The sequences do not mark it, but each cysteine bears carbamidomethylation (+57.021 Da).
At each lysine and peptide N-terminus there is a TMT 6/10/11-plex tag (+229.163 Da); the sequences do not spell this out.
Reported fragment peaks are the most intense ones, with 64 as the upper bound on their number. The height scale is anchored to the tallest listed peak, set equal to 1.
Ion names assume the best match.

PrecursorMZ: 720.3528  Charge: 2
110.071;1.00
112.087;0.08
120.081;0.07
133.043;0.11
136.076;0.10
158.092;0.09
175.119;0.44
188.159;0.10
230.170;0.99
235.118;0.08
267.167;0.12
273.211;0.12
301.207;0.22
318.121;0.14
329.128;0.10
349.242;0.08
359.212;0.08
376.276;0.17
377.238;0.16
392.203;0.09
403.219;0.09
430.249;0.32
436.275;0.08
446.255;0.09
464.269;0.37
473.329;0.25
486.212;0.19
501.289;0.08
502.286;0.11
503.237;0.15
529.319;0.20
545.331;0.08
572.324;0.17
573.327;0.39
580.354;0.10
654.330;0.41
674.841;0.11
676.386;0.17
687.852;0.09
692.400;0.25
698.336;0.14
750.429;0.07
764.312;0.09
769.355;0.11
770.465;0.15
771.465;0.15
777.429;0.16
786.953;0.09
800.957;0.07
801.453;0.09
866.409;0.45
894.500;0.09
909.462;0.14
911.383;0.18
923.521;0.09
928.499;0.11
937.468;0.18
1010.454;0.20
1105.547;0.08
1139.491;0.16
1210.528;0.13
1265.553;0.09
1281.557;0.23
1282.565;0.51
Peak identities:
  175.12 y1
  503.24 y4
  764.31 y6
  911.38 y7
  1010.45 y8
  1139.49 y9
  301.21 b1
  430.25 b2
  529.32 b3
  676.39 b4
  777.43 b5
  937.47 b6
  1105.55 b8
  158.09 y1-NH3
  318.12 y2-NH3
  486.21 y4-NH3
  273.21 a1
  909.46 a6
  329.13 int. CPA
  112.09 imm. R-NH3
  120.08 imm. F
  133.04 imm. C(cam)
  230.17 intact tag
Best match: AEVFTCPACR
Posterior probability: 0.99
Other contenders: none in contention
PTMs: only the fixed ones; Monoisotopic mass: 1438.6900 Da; Mass error: +0.7 ppm; Intensity explained: 39%; Bonds covered: 8 of 9; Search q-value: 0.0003; Protein's organism: Gallus gallus; Order not fixed by the main ion series: P7-A8

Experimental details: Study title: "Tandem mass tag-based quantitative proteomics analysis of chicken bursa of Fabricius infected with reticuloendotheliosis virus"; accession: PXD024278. This sample is of Gallus gallus origin. Digestion protease: trypsin. Tandem mass spectra were obtained on Q Exactive Plus by means of HCD fragmentation.